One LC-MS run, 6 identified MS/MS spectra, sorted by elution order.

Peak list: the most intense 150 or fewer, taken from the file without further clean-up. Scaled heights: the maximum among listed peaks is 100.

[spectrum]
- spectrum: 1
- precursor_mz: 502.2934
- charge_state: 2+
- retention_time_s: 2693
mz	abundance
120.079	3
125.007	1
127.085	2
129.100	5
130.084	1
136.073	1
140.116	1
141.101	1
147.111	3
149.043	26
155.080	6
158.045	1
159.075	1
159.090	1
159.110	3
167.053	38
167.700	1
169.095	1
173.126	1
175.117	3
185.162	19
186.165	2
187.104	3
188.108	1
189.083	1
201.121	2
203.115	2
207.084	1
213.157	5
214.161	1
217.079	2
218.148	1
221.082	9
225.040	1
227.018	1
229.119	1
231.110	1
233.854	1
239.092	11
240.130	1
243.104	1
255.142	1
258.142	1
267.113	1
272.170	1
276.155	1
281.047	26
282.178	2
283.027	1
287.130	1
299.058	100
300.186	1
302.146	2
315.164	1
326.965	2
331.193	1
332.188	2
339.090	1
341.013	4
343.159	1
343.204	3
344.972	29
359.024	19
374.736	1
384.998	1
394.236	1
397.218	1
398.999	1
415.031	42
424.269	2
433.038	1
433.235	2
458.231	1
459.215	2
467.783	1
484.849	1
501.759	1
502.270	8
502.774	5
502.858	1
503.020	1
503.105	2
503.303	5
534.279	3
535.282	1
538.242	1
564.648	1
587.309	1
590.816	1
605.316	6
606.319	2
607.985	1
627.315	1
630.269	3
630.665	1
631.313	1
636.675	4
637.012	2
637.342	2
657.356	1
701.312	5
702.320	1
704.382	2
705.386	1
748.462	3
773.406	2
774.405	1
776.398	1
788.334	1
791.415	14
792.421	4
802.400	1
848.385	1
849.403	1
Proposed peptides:
#1 VISVATTNAK, probable
Ions assigned:
147.111  y1
218.148  y2
332.188  y3
433.235  y4
534.279  y5
605.316  y6
704.382  y7
791.415  y8
213.157  b2
300.186  b3
129.100  y1-H2O
130.084  y1-NH3
201.121  y2-NH3
315.164  y3-NH3
587.309  y6-H2O
773.406  y8-H2O
282.178  b3-H2O
185.162  a2
186.165  a2 isotope
214.161  b2 isotope
535.282  y5 isotope
606.319  y6 isotope
705.386  y7 isotope
774.405  y8-H2O isotope
792.421  y8 isotope

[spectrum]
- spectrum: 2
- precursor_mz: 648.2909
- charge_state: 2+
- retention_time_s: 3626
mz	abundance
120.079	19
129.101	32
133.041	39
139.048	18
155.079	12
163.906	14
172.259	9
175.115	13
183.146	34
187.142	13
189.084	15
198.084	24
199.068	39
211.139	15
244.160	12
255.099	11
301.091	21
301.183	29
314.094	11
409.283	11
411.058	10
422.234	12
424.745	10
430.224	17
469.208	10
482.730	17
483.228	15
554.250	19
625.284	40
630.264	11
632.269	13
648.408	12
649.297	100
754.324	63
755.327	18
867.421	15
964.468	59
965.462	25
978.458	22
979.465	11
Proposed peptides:
#1 DTDPIEASYER, secure
Ions assigned:
175.115  y1
554.250  y4
625.284  y5
754.324  y6
867.421  y7
964.468  y8
482.730  y8^2+
199.068  b2-H2O
314.094  b3-H2O
189.084  a2
483.228  y8^2+ isotope
755.327  y6 isotope

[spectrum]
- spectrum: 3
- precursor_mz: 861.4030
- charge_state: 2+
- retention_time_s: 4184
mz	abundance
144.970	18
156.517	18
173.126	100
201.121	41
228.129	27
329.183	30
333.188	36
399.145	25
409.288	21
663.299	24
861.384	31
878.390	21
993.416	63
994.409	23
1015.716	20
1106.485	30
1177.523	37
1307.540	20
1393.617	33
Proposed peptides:
#1 TVQSEALDQSSQDWK, probable
Ions assigned:
333.188  y2
663.299  y5
878.390  y7
993.416  y8
1393.617  y12
201.121  b2
173.126  a2

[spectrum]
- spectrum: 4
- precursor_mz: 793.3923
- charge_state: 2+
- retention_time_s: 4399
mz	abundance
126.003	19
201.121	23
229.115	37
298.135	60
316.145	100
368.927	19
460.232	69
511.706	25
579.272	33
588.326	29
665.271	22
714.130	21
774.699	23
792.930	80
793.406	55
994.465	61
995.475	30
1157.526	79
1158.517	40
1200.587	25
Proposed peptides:
#1 LDSIYGSFDKPSEK, probable
Ions assigned:
460.232  y4
588.326  y5
994.465  y9
1157.526  y10
579.272  y10^2+
229.115  b2
316.145  b3
298.135  b3-H2O
201.121  a2
995.475  y9 isotope

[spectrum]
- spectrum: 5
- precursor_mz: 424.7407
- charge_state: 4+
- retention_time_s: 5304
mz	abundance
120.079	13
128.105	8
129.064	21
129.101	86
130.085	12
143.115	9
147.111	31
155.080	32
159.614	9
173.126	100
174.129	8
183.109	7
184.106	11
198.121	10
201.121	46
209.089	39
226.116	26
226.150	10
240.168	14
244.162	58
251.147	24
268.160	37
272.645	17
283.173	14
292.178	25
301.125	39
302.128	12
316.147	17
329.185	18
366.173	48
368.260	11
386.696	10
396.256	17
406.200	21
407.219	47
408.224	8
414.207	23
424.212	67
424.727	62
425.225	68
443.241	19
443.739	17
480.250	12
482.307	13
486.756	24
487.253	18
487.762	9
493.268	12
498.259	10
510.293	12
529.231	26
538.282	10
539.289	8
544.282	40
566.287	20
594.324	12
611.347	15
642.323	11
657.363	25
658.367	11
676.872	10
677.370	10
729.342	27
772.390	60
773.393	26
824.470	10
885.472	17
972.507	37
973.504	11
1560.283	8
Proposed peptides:
#1 TNKPGILSLDIHYPK, secure
Ions assigned:
147.111  y1
244.162  y2
407.219  y3
544.282  y4
272.645  y4^2+
657.363  y5
329.185  y5^2+
772.390  y6
386.696  y6^2+
885.472  y7
443.241  y7^2+
972.507  y8
486.756  y8^2+
676.872  y12^2+
498.259  b5
611.347  b6
129.101  y1-H2O
130.085  y1-NH3
226.150  y2-H2O
480.250  b5-H2O
594.324  b6-NH3
268.160  internal-PGI
283.173  internal-KPG
316.147  internal-SLD
366.173  internal-DIH
396.256  internal-KPGI
414.207  internal-IHY
529.231  internal-DIHY
408.224  y3 isotope
443.739  y7^2+ isotope
487.253  y8^2+ isotope
658.367  y5 isotope
677.370  y12^2+ isotope
773.393  y6 isotope
973.504  y8 isotope

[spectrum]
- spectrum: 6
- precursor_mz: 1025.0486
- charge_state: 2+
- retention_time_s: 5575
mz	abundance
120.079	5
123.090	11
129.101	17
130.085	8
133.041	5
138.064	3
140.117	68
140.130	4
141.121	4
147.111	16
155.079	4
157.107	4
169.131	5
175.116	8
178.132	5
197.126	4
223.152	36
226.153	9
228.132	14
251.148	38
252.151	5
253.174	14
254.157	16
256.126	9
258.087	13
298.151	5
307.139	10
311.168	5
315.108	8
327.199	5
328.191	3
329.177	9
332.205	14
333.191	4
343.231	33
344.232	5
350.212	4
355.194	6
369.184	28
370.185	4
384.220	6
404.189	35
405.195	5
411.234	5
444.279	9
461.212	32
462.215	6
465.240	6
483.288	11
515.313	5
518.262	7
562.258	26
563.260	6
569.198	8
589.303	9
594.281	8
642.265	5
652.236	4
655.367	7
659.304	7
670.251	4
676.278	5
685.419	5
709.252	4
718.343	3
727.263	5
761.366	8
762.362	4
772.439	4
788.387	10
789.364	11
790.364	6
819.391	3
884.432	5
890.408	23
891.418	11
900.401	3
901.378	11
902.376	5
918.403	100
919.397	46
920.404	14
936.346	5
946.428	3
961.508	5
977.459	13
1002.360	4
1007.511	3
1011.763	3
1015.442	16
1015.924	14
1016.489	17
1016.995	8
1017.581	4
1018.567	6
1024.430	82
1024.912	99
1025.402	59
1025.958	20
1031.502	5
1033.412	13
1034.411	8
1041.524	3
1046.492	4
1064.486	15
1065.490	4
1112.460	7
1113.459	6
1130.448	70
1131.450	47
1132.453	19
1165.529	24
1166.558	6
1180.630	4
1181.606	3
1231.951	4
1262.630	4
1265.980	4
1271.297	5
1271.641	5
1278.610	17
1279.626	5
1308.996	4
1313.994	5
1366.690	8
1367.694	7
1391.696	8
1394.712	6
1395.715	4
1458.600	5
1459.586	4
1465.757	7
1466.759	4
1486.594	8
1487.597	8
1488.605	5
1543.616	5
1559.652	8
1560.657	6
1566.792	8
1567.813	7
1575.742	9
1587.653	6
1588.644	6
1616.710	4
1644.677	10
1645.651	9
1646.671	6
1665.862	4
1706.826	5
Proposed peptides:
#1 KPSAVTANDFVFSGLATPVK, probable
Ions assigned:
147.111  y1
343.231  y3
444.279  y4
515.313  y5
685.419  y7
772.439  y8
1018.567  y10
1394.712  y13
1465.757  y14
1566.792  y15
1665.862  y16
226.153  b2
384.220  b4
483.288  b5
655.367  b7
884.432  b9
1031.502  b10
1706.826  b17
129.101  y1-H2O
130.085  y1-NH3
120.079  imm. F
344.232  y3 isotope
1395.715  y13 isotope
1466.759  y14 isotope

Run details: RNA-centric pull-down of plant proteins with RNA fragment baits; proteomic LC-MS/MS on an Orbitrap Exploris 480. Sample details: organism: Nicotiana benthamiana. The enzyme used for digestion was trypsin. MS/MS on Orbitrap Exploris 480, fragmentation by HCD.